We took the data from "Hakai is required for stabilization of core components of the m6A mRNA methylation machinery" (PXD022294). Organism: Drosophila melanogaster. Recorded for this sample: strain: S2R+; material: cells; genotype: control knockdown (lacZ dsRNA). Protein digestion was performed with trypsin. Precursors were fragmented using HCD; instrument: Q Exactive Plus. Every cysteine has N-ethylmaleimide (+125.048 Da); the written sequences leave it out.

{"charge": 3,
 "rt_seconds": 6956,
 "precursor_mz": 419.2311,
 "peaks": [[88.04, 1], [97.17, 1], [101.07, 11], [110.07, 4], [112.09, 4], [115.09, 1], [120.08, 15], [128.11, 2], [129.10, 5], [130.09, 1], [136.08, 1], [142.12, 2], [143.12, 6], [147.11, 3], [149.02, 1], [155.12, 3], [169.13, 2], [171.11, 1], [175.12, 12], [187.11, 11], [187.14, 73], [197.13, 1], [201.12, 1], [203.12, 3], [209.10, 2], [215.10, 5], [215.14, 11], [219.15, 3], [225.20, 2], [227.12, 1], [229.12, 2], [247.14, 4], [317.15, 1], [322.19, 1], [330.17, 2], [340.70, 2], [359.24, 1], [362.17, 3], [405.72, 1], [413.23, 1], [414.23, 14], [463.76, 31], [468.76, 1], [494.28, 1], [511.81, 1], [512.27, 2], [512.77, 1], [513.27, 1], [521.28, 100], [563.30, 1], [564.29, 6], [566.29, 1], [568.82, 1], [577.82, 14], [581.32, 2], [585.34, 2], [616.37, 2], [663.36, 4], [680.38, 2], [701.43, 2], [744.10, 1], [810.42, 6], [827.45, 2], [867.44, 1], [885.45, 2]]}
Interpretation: TLDVFVSYRR 99%
Molecular formula: C57H90N16O16 | Error: -0.5 ppm | Intensity explained: 83% | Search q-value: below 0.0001 | Neutral mass: 1254.671 Da | Stretches of unproven order: Y8-R9
Fragment matches:
ion	m/z
y1	175.12
y3	494.28
y4	581.32
y5	680.38
y5^2	340.70
y6	827.45
y6^2	414.23
y7^2	463.76
y8^2	521.28
y9^2	577.82
b2	215.14
b3	330.17
y4-18	563.30
y4-17	564.29
y5-17	663.36
y6-17	810.42
y6-17^2	405.72
y8-18^2	512.27
y8-17^2	512.77
y9-18^2	568.82
b2-18	197.13
a2	187.14
precursor-18^3	413.23
internal VS	187.11
internal LD-28	201.12
internal DV	215.10
internal VF-28	219.15
internal LD	229.12
internal VF	247.14
internal DVF	362.17
Imm-D	88.04
Imm-R-17	112.09
Imm-F	120.08
Imm-Y	136.08
y8-17^2 13C	513.27